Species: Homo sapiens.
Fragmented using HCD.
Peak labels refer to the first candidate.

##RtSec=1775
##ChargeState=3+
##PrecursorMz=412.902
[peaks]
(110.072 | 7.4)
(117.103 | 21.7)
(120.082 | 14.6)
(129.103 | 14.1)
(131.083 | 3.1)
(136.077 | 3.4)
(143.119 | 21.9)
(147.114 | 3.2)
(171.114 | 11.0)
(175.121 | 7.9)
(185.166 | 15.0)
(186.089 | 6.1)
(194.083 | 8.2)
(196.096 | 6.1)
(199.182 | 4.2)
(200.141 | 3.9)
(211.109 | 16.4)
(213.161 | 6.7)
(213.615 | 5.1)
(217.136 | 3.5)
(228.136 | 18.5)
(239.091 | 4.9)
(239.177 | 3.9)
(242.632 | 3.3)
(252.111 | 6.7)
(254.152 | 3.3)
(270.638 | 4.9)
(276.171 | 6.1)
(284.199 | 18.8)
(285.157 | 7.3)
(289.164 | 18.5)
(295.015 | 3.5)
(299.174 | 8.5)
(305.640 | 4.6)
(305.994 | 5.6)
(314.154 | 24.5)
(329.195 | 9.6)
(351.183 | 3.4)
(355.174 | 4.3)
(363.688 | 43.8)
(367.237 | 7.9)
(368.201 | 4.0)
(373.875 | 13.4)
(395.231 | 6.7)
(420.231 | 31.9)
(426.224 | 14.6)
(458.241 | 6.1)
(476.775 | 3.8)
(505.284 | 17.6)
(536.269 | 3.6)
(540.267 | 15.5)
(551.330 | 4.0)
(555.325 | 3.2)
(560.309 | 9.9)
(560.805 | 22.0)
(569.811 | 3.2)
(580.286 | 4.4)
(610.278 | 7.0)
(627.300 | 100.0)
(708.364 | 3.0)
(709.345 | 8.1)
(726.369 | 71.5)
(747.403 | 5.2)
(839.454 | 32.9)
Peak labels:
immonium H: 110.072
GI-CO internal: 143.119
GI internal: 171.114
y(1): 175.121
IV-CO internal: 185.166
QG internal: 186.089
a(2): 200.141
b(2)-NH3: 211.109
IV internal: 213.161
y(4)^2: 213.615
b(2): 228.136
NH internal: 252.111
y(5)^2: 270.638
GII internal: 284.199
b(3): 285.157
y(3): 289.164
QGI internal: 299.174
y(6)-NH3^2: 305.640
y(6)^2: 314.154
y(7)-NH3^2: 355.174
y(7)^2: 363.688
y(8)^2: 420.231
y(4): 426.224
y(9)^2: 476.775
y(10)^2: 505.284
y(5): 540.267
y(11)-H2O^2: 560.309
y(11)-NH3^2: 560.805
y(6)-NH3: 610.278
y(6): 627.300
y(7)-H2O: 708.364
y(7)-NH3: 709.345
y(7): 726.369
y(8): 839.454
Shortlist: {"VQGIIVSNHGGR": 0.99}
Formula: C52H89N19O16; Bond coverage: 9 of 11; Protein: 2-Hydroxyacid oxidase 2 (HAO2, Q9NYQ3); Residues: 238-249; Measured neutral mass: 1235.684 Da